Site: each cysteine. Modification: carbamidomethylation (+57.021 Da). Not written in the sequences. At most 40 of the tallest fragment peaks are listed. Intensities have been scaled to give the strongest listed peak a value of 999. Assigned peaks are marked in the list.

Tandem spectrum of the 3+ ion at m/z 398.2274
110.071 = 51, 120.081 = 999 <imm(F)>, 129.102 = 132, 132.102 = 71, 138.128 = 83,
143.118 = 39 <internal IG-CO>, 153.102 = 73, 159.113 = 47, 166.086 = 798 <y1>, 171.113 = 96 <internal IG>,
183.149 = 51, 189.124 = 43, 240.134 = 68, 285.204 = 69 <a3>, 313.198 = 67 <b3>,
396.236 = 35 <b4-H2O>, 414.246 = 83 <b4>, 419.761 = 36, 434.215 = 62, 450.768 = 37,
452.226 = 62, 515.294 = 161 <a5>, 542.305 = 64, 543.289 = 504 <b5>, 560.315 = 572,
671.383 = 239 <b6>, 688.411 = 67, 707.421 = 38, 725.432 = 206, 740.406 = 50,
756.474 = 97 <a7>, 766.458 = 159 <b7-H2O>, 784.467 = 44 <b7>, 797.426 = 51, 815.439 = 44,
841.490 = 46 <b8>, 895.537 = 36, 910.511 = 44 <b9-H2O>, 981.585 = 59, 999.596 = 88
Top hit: RGVTEKIGSVF (99%)
Molecular formula: C53H89N15O16 | Calculated mass: 1191.6612 Da | Protein match: Probable mitochondrial import inner membrane translocase subunit tin-44 (tin-44, O02161) | Protein's organism: Caenorhabditis elegans | Measured neutral mass: 1191.660 Da | Specificity: one end was not made by the enzyme | Residues whose order the peaks leave open: R1-V3, S9-V10

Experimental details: The sample analysed here came from Caenorhabditis elegans. Recorded for this sample: strain: syp-4::ha(ie29); gfp::cosa-1(meIs8); genotype: HA-tagged SYP-4, GFP-tagged COSA-1; material: meiotic nuclei from germline; time: young adult (48 hours after L1); medium: peptone-enriched nematode growth medium with E. coli OP50; treatment: bait: anti-HA antibody (SYP-4::HA); extract: anti-HA immunoprecipitation, in-gel digestion. Proteins were proteolysed with chymotrypsin.